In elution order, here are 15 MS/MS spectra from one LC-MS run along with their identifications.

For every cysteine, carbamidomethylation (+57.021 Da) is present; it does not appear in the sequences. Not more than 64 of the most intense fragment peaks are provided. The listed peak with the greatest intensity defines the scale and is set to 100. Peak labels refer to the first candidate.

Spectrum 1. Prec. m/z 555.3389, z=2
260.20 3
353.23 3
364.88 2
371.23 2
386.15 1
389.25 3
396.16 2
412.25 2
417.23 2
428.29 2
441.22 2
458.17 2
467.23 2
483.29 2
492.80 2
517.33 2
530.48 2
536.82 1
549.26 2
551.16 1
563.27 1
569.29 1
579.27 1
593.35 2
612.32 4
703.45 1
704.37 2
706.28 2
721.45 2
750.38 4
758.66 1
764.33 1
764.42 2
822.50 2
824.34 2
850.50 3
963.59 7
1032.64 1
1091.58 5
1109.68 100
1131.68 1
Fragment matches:
| m/z | ion |
|---|---|
| 260.20 | y2 |
| 389.25 | y3 |
| 517.33 | y4 |
| 593.35 | b5 |
| 721.45 | b6 |
| 850.50 | b7 |
| 963.59 | b8 |
| 371.23 | y3-H2O |
| 703.45 | b6-H2O |
| 417.23 | b7-NH3++ |
| 822.50 | a7 |
| 1109.68 | precursor |
Rank 1: RVTVHKEIK
Probability correct: 90%
Molecular formula: C49H88N16O13 | Calculated mass: 1108.6717 Da | Intensity explained: 70% | Bonds covered: 4 of 8 | Organism: Flavobacterium johnsoniae

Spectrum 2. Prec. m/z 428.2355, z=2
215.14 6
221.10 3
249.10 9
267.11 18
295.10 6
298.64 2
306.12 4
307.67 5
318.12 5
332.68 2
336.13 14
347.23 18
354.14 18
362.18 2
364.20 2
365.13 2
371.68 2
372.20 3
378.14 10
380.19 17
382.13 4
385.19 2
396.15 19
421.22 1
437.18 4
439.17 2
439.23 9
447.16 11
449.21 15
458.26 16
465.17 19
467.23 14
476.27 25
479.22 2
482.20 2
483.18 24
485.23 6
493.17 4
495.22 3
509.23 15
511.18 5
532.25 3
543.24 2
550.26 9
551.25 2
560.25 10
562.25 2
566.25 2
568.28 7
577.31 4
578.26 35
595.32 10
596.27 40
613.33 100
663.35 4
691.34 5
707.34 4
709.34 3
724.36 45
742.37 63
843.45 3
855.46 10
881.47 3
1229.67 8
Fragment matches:
| m/z | ion |
|---|---|
| 347.23 | y3 |
| 476.27 | y4 |
| 613.33 | y5 |
| 742.37 | y6 |
| 371.68 | y6++ |
| 380.19 | b3 |
| 509.23 | b4 |
| 596.27 | b5 |
| 298.64 | b5++ |
| 458.26 | y4-H2O |
| 595.32 | y5-H2O |
| 724.36 | y6-H2O |
| 362.18 | b3-H2O |
| 578.26 | b5-H2O |
| 691.34 | b6-H2O |
| 215.14 | a2 |
| 568.28 | a5 |
| 855.46 | precursor |
| 249.10 | int. EH-H2O |
| 267.11 | int. EH |
| 336.13 | int. HES-H2O |
| 354.14 | int. HES |
| 378.14 | int. EHE-H2O |
| 396.15 | int. EHE |
| 467.23 | int. HESI |
| 483.18 | int. EHES |
Rank 1: IEHESIK
Probability correct: 99%
Molecular formula: C37H62N10O13 | Calculated mass: 854.4498 Da | Intensity explained: 75% | Bonds covered: 5 of 6

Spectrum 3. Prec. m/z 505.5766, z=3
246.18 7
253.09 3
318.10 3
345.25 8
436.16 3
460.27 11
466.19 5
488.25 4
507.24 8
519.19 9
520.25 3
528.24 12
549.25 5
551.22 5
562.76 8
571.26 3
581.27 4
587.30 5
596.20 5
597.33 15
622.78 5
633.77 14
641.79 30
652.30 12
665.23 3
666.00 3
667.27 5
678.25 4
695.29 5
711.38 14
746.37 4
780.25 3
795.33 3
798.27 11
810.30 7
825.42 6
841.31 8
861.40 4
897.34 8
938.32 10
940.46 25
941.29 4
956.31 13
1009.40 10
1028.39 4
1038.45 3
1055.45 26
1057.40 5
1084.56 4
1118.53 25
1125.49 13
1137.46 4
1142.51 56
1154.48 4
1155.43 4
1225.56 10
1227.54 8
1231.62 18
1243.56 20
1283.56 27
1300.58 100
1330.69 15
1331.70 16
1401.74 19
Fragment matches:
| m/z | ion |
|---|---|
| 246.18 | y2 |
| 345.25 | y3 |
| 460.27 | y4 |
| 597.33 | y5 |
| 711.38 | y6 |
| 825.42 | y7 |
| 940.46 | y8 |
| 528.24 | y9++ |
| 1142.51 | y10 |
| 1243.56 | y11 |
| 1300.58 | y12 |
| 1055.45 | b10 |
| 1038.45 | y9-NH3 |
| 1125.49 | y10-NH3 |
| 562.76 | y10-H2O++ |
| 1225.56 | y11-H2O |
| 1283.56 | y12-NH3 |
| 641.79 | y12-H2O++ |
| 253.09 | int. HD |
Rank 1: TIGTSDDNNHDVVK
Probability correct: 99%
Molecular formula: C61H99N19O26 | Calculated mass: 1513.7009 Da | Intensity explained: 55% | Bonds covered: 11 of 13 | Organism: Flavobacterium johnsoniae

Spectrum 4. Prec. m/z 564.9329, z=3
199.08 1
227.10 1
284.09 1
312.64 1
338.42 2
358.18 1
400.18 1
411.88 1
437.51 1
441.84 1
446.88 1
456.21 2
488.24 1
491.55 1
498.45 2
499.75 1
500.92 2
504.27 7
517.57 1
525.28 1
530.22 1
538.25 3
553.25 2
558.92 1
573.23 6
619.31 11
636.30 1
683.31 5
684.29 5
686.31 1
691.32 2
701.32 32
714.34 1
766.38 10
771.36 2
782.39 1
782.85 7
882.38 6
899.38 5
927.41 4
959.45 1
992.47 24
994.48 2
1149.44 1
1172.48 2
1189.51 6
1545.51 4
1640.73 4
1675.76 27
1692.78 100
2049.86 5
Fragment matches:
| m/z | ion |
|---|---|
| 504.27 | y4 |
| 619.31 | y5 |
| 766.38 | y6 |
| 992.47 | y8 |
| 782.85 | y13++ |
| 701.32 | b6 |
| 927.41 | b8 |
| 1189.51 | b10 |
| 683.31 | b6-H2O |
| 684.29 | b6-NH3 |
| 1172.48 | b10-NH3 |
| 686.31 | b12-H2O++ |
| 1692.78 | precursor |
Rank 1: KGDREDPEFDSLER
Probability correct: 90%
Molecular formula: C70H109N21O28 | Calculated mass: 1691.7751 Da | Intensity explained: 68% | Bonds covered: 5 of 13 | Organism: Flavobacterium johnsoniae

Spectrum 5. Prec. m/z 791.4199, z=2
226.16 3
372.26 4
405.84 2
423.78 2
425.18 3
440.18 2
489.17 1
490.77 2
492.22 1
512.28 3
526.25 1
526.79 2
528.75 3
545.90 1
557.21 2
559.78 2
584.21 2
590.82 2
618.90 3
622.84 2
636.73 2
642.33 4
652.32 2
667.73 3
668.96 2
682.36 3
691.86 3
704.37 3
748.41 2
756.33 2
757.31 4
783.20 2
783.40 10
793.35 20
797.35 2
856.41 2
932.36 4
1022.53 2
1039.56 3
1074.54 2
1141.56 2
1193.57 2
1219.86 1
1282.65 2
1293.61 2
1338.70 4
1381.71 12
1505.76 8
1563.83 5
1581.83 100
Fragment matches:
| m/z | ion |
|---|---|
| 372.26 | y3 |
| 1039.56 | y8 |
| 1282.65 | y10 |
| 1381.71 | y11 |
| 1022.53 | y8-NH3 |
| 682.36 | y11-H2O++ |
| 526.25 | b5-NH3 |
| 1581.83 | precursor |
Rank 1: SLVNEDNFYKKPK
Probability correct: 90%
Molecular formula: C72H112N18O22 | Calculated mass: 1580.8199 Da | Intensity explained: 49% | Bonds covered: 4 of 12

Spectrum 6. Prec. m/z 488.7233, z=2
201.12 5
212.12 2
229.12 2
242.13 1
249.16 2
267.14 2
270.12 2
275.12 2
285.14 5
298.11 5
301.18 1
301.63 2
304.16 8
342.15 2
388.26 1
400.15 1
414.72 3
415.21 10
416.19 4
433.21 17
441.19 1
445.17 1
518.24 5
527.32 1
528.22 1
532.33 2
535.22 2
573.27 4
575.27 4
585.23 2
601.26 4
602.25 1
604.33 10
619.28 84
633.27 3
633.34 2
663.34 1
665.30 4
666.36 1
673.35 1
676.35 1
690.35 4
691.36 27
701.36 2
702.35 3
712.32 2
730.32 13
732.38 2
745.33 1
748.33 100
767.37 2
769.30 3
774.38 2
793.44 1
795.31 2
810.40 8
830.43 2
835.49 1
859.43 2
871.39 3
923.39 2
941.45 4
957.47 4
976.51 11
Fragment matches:
| m/z | ion |
|---|---|
| 304.16 | y2 |
| 433.21 | y3 |
| 619.28 | y4 |
| 748.33 | y5 |
| 601.26 | y4-H2O |
| 602.25 | y4-NH3 |
| 301.63 | y4-NH3++ |
| 730.32 | y5-H2O |
| 201.12 | a2 |
| 445.17 | int. EWE |
Rank 1: DLEWEER
Probability correct: 99%
Molecular formula: C42H61N11O16 | Calculated mass: 975.4298 Da | Intensity explained: 57% | Bonds covered: 4 of 6

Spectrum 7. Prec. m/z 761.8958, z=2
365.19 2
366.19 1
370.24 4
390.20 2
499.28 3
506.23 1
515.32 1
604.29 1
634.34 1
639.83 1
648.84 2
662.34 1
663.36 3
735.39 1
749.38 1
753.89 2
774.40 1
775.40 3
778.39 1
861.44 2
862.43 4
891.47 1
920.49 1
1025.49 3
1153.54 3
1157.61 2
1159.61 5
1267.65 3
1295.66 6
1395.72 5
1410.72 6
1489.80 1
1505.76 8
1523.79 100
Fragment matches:
| m/z | ion |
|---|---|
| 390.20 | y4 |
| 604.29 | y6 |
| 774.40 | y8 |
| 861.44 | y9 |
| 1153.54 | y11 |
| 370.24 | b4 |
| 499.28 | b5 |
| 662.34 | b6 |
| 749.38 | b7 |
| 366.19 | b7-H2O++ |
Rank 1: GAKLEYSGLVDGDAK
Probability correct: 90%
Molecular formula: C66H107N17O24 | Calculated mass: 1521.7675 Da | Intensity explained: 11% | Bonds covered: 6 of 14 | Organism: Flavobacterium johnsoniae

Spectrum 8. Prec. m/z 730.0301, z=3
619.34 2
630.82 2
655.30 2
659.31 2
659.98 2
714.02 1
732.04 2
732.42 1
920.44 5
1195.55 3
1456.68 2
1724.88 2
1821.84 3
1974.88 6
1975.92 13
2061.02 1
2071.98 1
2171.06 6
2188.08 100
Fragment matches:
| m/z | ion |
|---|---|
| 619.34 | y6 |
| 732.42 | y7 |
| 1975.92 | y17 |
| 659.31 | y17+++ |
| 1195.55 | b10 |
| 655.30 | b11++ |
| 1821.84 | y16-NH3 |
| 2071.98 | y18-NH3 |
| 2188.08 | precursor |
Rank 1: VIHNSYNTHENFITLNSGK
Probability correct: 90%
Molecular formula: C96H146N28O31 | Calculated mass: 2187.0709 Da | Intensity explained: 82% | Bonds covered: 5 of 18

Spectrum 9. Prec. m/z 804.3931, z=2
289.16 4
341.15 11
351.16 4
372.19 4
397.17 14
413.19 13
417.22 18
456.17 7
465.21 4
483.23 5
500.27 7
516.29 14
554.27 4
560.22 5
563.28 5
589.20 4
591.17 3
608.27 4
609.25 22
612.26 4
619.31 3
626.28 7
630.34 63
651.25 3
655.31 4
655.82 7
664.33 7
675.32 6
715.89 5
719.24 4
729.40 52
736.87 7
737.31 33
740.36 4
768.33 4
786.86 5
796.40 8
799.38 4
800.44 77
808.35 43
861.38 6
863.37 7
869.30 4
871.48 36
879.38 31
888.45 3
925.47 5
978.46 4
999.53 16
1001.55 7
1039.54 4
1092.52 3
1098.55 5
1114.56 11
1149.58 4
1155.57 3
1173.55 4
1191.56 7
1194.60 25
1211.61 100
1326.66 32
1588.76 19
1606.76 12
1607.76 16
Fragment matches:
| m/z | ion |
|---|---|
| 289.16 | y2 |
| 417.22 | y3 |
| 516.29 | y4 |
| 630.34 | y5 |
| 729.40 | y6 |
| 800.44 | y7 |
| 871.48 | y8 |
| 999.53 | y9 |
| 500.27 | y9++ |
| 1114.56 | y10 |
| 1211.61 | y11 |
| 1326.66 | y12 |
| 397.17 | b4 |
| 609.25 | b6 |
| 737.31 | b7 |
| 808.35 | b8 |
| 879.38 | b9 |
| 978.46 | b10 |
| 1191.56 | b12 |
| 1194.60 | y11-NH3 |
| 655.31 | y12-NH3++ |
| 740.36 | y14-NH3++ |
| 861.38 | b9-H2O |
| 1173.55 | b12-H2O |
| 341.15 | int. PDQ |
Rank 1: (pyro)-QGIDPDQAAVNVQNR
Probability correct: 99%
Molecular formula: C66H106N22O25 | Calculated mass: 1606.7699 Da | Intensity explained: 74% | Bonds covered: 11 of 14

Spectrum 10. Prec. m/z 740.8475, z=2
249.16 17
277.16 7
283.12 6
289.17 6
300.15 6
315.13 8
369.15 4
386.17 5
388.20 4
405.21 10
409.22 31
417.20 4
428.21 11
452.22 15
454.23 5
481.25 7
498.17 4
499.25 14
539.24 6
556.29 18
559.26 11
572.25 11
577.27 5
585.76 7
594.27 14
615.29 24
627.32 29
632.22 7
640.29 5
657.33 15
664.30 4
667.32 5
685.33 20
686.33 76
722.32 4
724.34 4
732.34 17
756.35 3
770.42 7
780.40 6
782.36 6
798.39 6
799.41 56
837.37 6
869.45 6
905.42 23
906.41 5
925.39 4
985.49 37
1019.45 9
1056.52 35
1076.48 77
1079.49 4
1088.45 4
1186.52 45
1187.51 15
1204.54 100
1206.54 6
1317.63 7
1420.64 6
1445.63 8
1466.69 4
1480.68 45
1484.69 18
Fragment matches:
| m/z | ion |
|---|---|
| 409.22 | y3 |
| 556.29 | y4 |
| 627.32 | y5 |
| 905.42 | y7 |
| 1019.45 | y8 |
| 1076.48 | y9 |
| 1204.54 | y10 |
| 1317.63 | y11 |
| 277.16 | b2 |
| 405.21 | b3 |
| 925.39 | b8 |
| 724.34 | y6-H2O |
| 1186.52 | y10-H2O |
| 1187.51 | y10-NH3 |
| 594.27 | y10-NH3++ |
| 559.26 | b5-NH3 |
| 722.32 | b6-NH3 |
| 249.16 | a2 |
| 732.34 | precursor-NH3++ |
| 1480.68 | precursor |
Rank 1: YLQGNYDAFSFR
Probability correct: 99%
Molecular formula: C69H93N17O20 | Calculated mass: 1479.6783 Da | Intensity explained: 49% | Bonds covered: 8 of 11 | Organism: Flavobacterium johnsoniae

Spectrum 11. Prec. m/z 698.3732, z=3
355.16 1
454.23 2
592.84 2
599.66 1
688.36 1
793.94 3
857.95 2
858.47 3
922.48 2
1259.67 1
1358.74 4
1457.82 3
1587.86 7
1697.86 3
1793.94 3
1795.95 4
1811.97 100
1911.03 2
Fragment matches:
| m/z | ion |
|---|---|
| 1259.67 | y10 |
| 1358.74 | y11 |
| 1457.82 | y12 |
| 793.94 | y13++ |
| 857.95 | y14++ |
| 1811.97 | y15 |
| 1911.03 | y16 |
| 1793.94 | y15-H2O |
| 355.16 | int. PQE |
Rank 1: (pyro)-QAVPQEVVTMHIEPLYKK
Probability correct: 90%
Molecular formula: C96H153N23O27S | Calculated mass: 2092.1027 Da | Intensity explained: 83% | Bonds covered: 7 of 17 | Organism: Flavobacterium johnsoniae

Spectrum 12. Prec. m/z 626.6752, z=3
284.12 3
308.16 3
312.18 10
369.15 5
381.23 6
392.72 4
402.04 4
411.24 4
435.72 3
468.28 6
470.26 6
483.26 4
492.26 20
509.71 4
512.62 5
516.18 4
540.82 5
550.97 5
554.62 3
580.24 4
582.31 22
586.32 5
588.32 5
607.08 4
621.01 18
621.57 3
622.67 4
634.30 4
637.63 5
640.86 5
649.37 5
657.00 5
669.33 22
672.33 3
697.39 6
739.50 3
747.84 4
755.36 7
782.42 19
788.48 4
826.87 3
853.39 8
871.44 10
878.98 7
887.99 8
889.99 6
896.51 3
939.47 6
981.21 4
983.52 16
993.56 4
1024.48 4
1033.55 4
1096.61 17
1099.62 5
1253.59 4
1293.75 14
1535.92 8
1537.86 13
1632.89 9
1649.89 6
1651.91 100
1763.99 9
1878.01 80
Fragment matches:
| m/z | ion |
|---|---|
| 312.18 | y2 |
| 411.24 | y3 |
| 468.28 | y4 |
| 582.31 | y5 |
| 669.33 | y6 |
| 782.42 | y7 |
| 1293.75 | y11 |
| 1763.99 | y15 |
| 435.72 | b7++ |
| 983.52 | b8 |
| 492.26 | b8++ |
| 1096.61 | b9 |
| 1632.89 | y14-H2O |
| 853.39 | b7-NH3 |
| 483.26 | b8-H2O++ |
| 621.01 | precursor-NH3+++ |
Rank 1: NLDEIREILLSNGVHR
Probability correct: 99%
Molecular formula: C80H136N26O26 | Calculated mass: 1877.0119 Da | Intensity explained: 33% | Bonds covered: 10 of 15 | Organism: Flavobacterium johnsoniae

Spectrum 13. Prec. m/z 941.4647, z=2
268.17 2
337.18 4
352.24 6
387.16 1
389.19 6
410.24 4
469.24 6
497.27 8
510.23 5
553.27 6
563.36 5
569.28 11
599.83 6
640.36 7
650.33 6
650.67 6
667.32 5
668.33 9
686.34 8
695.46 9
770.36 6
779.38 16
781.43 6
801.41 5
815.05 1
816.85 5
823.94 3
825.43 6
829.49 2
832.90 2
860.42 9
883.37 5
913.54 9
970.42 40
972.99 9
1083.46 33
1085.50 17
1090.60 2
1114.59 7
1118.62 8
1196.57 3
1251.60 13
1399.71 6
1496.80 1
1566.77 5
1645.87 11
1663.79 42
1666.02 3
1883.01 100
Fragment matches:
| m/z | ion |
|---|---|
| 553.27 | y4 |
| 883.37 | y8 |
| 970.42 | y9 |
| 1196.57 | y11 |
| 1566.77 | y15 |
| 387.16 | b4 |
| 686.34 | b7 |
| 1114.59 | b11 |
| 1645.87 | y16-H2O |
| 668.33 | b7-H2O |
| 781.43 | b8-H2O |
Rank 1: SMPAVSLLLSDGSAYDQK
Probability correct: 90%
Molecular formula: C81H132N20O29S | Calculated mass: 1880.9190 Da | Intensity explained: 20% | Bonds covered: 7 of 17 | Organism: Flavobacterium johnsoniae

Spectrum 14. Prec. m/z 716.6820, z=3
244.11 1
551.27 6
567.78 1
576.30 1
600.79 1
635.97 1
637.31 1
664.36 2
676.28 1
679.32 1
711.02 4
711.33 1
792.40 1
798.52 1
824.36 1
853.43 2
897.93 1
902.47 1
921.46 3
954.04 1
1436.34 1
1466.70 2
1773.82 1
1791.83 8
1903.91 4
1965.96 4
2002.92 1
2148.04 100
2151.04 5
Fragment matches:
| m/z | ion |
|---|---|
| 551.27 | y4 |
| 664.36 | y5 |
| 792.40 | y6 |
| 921.46 | y7 |
| 1791.83 | y14 |
| 244.11 | b2 |
| 1773.82 | y14-H2O |
Rank 1: GWLDHDKIMMEQLMCIK
Probability correct: 90%
Molecular formula: C93H150N24O26S4 | Calculated mass: 2147.0036 Da | Intensity explained: 13% | Bonds covered: 6 of 16 | Organism: Flavobacterium johnsoniae

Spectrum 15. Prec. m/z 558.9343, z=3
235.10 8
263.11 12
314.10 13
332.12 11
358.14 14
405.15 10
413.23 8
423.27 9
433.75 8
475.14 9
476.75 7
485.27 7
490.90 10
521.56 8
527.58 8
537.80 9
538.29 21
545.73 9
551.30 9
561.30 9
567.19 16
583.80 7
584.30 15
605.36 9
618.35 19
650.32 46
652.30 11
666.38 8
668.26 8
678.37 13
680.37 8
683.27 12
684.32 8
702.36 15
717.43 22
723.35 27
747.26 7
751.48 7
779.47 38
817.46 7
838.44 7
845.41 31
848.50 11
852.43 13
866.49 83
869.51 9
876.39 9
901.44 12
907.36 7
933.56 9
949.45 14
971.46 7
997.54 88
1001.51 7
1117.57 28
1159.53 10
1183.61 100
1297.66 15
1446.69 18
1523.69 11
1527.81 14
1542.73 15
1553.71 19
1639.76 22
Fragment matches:
| m/z | ion |
|---|---|
| 423.27 | y3 |
| 538.29 | y4 |
| 666.38 | y5 |
| 779.47 | y6 |
| 866.49 | y7 |
| 433.75 | y7++ |
| 997.54 | y8 |
| 1183.61 | y9 |
| 723.35 | y11++ |
| 848.50 | y7-H2O |
| 583.80 | y9-NH3++ |
| 1542.73 | y12-NH3 |
| 475.14 | b4-NH3 |
Rank 1: DNFDWMSLKDYLK
Probability correct: 99%
Molecular formula: C77H111N17O23S | Calculated mass: 1673.7759 Da | Intensity explained: 40% | Bonds covered: 8 of 12

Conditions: The analysed material came from Flavobacterium johnsoniae. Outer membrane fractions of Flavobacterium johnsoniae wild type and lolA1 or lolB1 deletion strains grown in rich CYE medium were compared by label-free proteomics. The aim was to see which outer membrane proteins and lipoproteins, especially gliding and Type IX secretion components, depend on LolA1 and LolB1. The digesting enzyme was trypsin. Mass spectrometer: timsTOF Pro.